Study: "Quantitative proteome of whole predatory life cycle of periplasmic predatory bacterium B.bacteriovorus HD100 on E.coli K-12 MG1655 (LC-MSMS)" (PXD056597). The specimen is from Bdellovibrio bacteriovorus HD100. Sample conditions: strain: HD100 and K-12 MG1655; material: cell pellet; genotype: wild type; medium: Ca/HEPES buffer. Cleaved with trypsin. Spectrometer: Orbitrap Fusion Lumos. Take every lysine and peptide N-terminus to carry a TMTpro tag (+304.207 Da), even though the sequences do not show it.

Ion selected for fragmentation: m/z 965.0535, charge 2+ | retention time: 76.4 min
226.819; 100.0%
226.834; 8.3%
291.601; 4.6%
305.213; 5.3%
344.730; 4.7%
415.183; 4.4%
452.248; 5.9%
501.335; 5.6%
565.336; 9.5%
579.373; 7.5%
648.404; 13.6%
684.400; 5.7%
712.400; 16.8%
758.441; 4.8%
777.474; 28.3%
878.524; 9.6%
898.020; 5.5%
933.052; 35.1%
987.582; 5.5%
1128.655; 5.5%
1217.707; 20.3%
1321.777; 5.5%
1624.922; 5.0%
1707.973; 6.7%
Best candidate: M(+15.99)LFPEITPTQK, probability 99%
Mods: oxidation on M1
Formula: C76[13C]14H147N15[15N]4O24S
Monoisotopic mass: 1928.0938 Da
Mass error: -0.7 ppm
Matched intensity: 52%
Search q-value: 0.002
Source protein: Methylisocitrate lyase (Bd2502, Q6MKA5)
Protein positions: 1-11
Labelled peaks: 579.373 [y2] | 777.474 [y4] | 878.524 [y5] | 1217.707 [y8] | 452.248 [b1] | 565.336 [b2] | 712.400 [b3] | 501.335 [b2-CH4SO] | 648.404 [b3-CH4SO] | 987.582 [b6-CH4SO] | 684.400 [a3] | 933.052 [parent-CH4SO(2+)] | 305.213 [tag ion]